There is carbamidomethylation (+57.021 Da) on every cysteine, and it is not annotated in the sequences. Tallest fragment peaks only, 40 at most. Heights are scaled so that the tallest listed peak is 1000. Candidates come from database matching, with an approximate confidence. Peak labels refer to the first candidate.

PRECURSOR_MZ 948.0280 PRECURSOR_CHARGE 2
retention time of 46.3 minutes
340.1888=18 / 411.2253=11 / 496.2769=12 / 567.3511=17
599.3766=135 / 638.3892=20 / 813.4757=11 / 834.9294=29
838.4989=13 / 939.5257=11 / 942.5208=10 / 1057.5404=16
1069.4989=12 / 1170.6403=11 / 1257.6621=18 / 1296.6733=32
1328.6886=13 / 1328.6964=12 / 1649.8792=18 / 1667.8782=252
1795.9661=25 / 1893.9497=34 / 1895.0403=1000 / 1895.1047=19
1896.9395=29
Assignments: 599.3766 y5; 813.4757 y7; 942.5208 y8; 1057.5404 y9; 1170.6403 y10; 1257.6621 y11; 1328.6964 y12; 1667.8782 y15; 1795.9661 y16; 567.3511 b5; 638.3892 b6; 838.4989 b8; 1296.6733 b12; 1649.8792 y15-H2O; 1895.0403 parent; 340.1888 internal-PEL; 411.2253 internal-PELA
Possible sequences:
- VKPELASLDEVDPELLK - 99%
PTMs: none
Formula: C85H143N19O29
Precursor error: +6.1 ppm
Matched intensity: 91%
Cleavages seen: 9 of 16
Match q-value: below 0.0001
Protein match: Fe-S cluster assembly protein SufB (sufB, A0A3M7LDS8)
Residues: 93-109

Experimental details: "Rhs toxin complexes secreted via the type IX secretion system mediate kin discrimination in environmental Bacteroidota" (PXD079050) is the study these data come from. Organism: Chryseobacterium nematophagum. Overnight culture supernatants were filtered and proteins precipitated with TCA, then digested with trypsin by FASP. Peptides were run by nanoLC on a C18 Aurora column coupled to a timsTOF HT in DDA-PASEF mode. Sample details: material: culture supernatant (secreted proteins); time: overnight culture; extract: TCA precipitation. Protease used: trypsin. Instrument | timsTOF HT.